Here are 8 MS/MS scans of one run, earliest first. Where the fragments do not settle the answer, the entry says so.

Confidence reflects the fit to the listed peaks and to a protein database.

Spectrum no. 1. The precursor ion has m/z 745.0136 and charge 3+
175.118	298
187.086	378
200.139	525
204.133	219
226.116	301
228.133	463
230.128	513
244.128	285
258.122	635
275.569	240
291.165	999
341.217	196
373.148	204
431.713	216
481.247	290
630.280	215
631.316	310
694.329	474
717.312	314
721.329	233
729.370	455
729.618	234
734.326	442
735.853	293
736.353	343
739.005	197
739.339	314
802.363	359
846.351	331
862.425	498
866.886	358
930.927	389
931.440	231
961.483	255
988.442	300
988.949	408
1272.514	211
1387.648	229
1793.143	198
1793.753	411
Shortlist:
* AWDKESEPAEEVKQEADSGK | 99%
Elemental formula: C94H145N25O38 | Calculated mass: 2232.0182 Da | Precursor mass error: +0.3 ppm | Source protein: DNA polymerase alpha catalytic subunit (POLA1, P09884) | Observed mass: 2232.019 Da
Ions assigned:
* 291.165 = y3
* 258.122 = b2
* 230.128 = a2
* 862.425 = y8
* 694.329 = y13++
* 734.326 = y7
* 988.949 = y18++ M+1
* 930.927 = y17++
* 802.363 = y15++
* 866.886 = y16++
* 846.351 = b7
* 739.339 = p-NH3+++
* 717.312 = b6
* 988.442 = y18++
* 481.247 = y9++
* 244.128 = int(DK)
* 961.483 = y9
* 721.329 = y19+++
* 1387.648 = y13
* 204.133 = y2
* 431.713 = y8++
* 630.280 = b5
* 1272.514 = b11
* 373.148 = b3
* 739.005 = p-H2O+++

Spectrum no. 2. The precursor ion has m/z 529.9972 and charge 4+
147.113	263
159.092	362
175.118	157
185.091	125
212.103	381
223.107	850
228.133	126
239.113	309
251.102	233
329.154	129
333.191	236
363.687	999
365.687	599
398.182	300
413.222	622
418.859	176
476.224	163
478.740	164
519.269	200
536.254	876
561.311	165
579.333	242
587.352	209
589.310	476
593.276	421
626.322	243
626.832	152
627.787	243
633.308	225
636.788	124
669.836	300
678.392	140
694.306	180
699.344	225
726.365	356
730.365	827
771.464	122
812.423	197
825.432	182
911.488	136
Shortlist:
* RGDFIHVMDNSDPNWWK | 99%
Elemental formula: C95H133N27O27S | Calculated mass: 2115.9585 Da | Precursor mass error: +0.6 ppm | Source protein: Growth factor receptor-bound protein 2 (GRB2, P62993) | Observed mass: 2115.960 Da
Ions assigned:
* 363.687 = b6++
* 536.254 = b9++
* 730.365 = y5
* 413.222 = b7++
* 365.687 = y5++
* 589.310 = b5
* 593.276 = b10++
* 212.103 = int(PN)
* 159.092 = immonium W
* 726.365 = b6
* 398.182 = int(PNW)
* 147.113 = y1
* 627.787 = b11-H2O++
* 333.191 = y2
* 633.308 = y4
* 519.269 = y3
* 825.432 = b7
* 694.306 = b12++
* 561.311 = a5
* 478.740 = b8++
* 476.224 = b4
* 329.154 = b3
* 636.788 = b11++

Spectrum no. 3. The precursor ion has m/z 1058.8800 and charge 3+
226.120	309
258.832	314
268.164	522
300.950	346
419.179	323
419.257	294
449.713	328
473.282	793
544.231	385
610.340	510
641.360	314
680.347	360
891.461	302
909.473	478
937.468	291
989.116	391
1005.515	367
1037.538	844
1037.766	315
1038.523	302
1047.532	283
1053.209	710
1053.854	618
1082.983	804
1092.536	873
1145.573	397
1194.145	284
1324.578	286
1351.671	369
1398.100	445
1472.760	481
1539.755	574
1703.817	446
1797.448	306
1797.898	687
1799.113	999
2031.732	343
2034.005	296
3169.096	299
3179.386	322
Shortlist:
* RQVVSASYNSPIGLYSTSNIQDALHGQLR | 90%
Elemental formula: C137H220N42O45 | Calculated mass: 3173.6218 Da | Precursor mass error: -1.1 ppm | Observed mass: 3173.618 Da
Ions assigned:
* 1092.536 = b10
* 1037.538 = y9
* 473.282 = y4
* 1053.209 = p-NH3+++
* 1797.898 = y16-H2O
* 1539.755 = y14
* 268.164 = int(PIG)
* 610.340 = y5
* 1472.760 = b14
* 909.473 = y8
* 1351.671 = b25++
* 1005.515 = b9
* 680.347 = b13++
* 641.360 = b6
* 891.461 = b8

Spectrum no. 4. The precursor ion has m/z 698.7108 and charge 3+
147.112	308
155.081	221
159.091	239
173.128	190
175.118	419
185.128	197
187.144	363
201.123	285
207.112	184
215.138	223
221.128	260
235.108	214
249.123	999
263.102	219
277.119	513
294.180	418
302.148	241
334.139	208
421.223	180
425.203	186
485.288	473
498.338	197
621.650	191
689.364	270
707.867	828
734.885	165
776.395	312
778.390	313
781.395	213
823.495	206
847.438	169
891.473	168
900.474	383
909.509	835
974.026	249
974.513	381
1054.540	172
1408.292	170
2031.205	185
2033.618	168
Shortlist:
* FEGDTLVNRIELKGIDFK | 90%
Elemental formula: C95H152N24O29 | Calculated mass: 2093.1157 Da | Precursor mass error: -2.4 ppm | Source protein: Green fluorescent protein (GFP, P42212) | Observed mass: 2093.111 Da
Ions assigned:
* 249.123 = a2
* 909.509 = y16++
* 277.119 = b2
* 294.180 = y2
* 974.513 = b17++
* 147.112 = y1
* 974.026 = y17++
* 334.139 = b3
* 823.495 = y14++

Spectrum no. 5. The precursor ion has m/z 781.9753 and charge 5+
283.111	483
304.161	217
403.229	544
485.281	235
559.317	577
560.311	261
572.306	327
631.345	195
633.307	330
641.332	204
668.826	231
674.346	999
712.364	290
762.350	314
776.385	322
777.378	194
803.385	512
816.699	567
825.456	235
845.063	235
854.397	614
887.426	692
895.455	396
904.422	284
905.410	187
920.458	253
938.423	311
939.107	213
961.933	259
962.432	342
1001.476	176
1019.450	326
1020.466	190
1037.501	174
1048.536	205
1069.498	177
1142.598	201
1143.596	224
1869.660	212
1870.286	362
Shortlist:
* ASDDWWEGRHNGIDGLIPHQYIVVQDTEDGVVER | 90%
Elemental formula: C171H253N49O57 | Calculated mass: 3904.8405 Da | Precursor mass error: -0.1 ppm | Source protein: SLIT-ROBO Rho GTPase-activating protein 2 (SRGAP2, O75044) | Observed mass: 3904.840 Da
Ions assigned:
* 674.346 = y6
* 887.426 = b23+++
* 854.397 = b22+++
* 559.317 = y5
* 816.699 = b21+++
* 403.229 = y3
* 803.385 = y7
* 962.432 = b17++ M+1
* 1019.450 = y9
* 762.350 = b20+++
* 904.422 = y8
* 961.933 = b17++
* 920.458 = b24+++
* 304.161 = y2
* 905.410 = b16++
* 1001.476 = b26+++

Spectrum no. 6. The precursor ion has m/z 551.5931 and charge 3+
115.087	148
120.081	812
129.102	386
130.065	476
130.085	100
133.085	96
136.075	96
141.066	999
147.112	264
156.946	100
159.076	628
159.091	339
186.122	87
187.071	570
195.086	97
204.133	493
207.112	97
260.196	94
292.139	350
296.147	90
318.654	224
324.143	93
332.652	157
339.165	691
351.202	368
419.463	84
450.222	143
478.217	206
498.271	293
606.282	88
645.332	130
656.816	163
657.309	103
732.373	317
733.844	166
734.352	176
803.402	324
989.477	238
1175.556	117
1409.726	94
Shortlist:
* ADPGHWWASFFFGK | 99%
Elemental formula: C83H101N19O18 | Calculated mass: 1651.7572 Da | Precursor mass error: +0.2 ppm | Source protein: Pancreatic progenitor cell differentiation and proliferation factor (PPDPF, Q9H3Y8) | Observed mass: 1651.757 Da
Ions assigned:
* 120.081 = immonium F
* 159.076 = a2
* 187.071 = b2
* 204.133 = y2
* 129.102 = y1-H2O
* 351.202 = y3
* 292.139 = int(PGH)
* 159.091 = immonium W
* 803.402 = y7
* 732.373 = y6
* 498.271 = y4
* 147.112 = y1
* 989.477 = y8
* 478.217 = int(PGHW)
* 734.352 = y12++ M+1
* 733.844 = y12++
* 656.816 = y10++
* 645.332 = y5
* 1175.556 = y9
* 130.085 = y1-NH3
* 195.086 = int(GH)
* 324.143 = int(HW)
* 296.147 = int(HW-CO)
* 186.122 = y2-H2O

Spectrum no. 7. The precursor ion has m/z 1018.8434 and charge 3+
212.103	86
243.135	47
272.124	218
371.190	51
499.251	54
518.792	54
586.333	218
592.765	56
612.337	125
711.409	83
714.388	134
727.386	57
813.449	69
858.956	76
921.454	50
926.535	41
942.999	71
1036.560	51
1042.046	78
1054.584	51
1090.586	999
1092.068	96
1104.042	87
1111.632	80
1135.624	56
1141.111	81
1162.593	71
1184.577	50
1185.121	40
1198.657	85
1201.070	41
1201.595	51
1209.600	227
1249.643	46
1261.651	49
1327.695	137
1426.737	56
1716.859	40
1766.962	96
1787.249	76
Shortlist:
* SVADGQESTPPTPAPTSGIVGALMEVMQKR | 90%
Elemental formula: C129H216N36O45S2 | Calculated mass: 3053.5162 Da | Precursor mass error: -2.6 ppm | Source protein: Actin nucleation-promoting factor WASL (WASL, O00401) | Observed mass: 3053.508 Da
Ions assigned:
* 1090.586 = y21++
* 1141.111 = y22++
* 1042.046 = y20++
* 858.956 = y16++
* 942.999 = y18++
* 1162.593 = y10
* 921.454 = y7
* 1261.651 = y11

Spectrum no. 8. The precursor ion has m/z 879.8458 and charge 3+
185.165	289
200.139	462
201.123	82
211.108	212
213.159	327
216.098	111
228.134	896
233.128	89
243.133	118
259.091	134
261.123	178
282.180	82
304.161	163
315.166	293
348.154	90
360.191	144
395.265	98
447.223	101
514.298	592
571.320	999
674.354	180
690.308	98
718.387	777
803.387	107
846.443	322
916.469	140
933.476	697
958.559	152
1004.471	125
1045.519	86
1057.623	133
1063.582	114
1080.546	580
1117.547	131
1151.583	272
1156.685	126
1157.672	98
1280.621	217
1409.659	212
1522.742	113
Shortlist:
* VLLSVACILAQEQLVVGVADKDLLK | 60%
* anything else | 40%
Observed mass: 2636.516 Da
Ions assigned:
* 213.159 = b2
* 185.165 = a2
* 958.559 = y9
* 1057.623 = y10
* 1156.685 = y11
* 1063.582 = y20++
* 395.265 = b4-H2O

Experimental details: In terms of species, the sample is from Homo sapiens. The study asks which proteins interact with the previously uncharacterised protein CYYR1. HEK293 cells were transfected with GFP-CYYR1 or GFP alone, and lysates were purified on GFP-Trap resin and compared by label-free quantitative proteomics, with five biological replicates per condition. Sample details: strain: HEK293; material: cell lysate; extract: GFP-Trap affinity pull-down. Cleavage enzyme: trypsin. Which instrument and fragmentation? Q Exactive HF-X and HCD.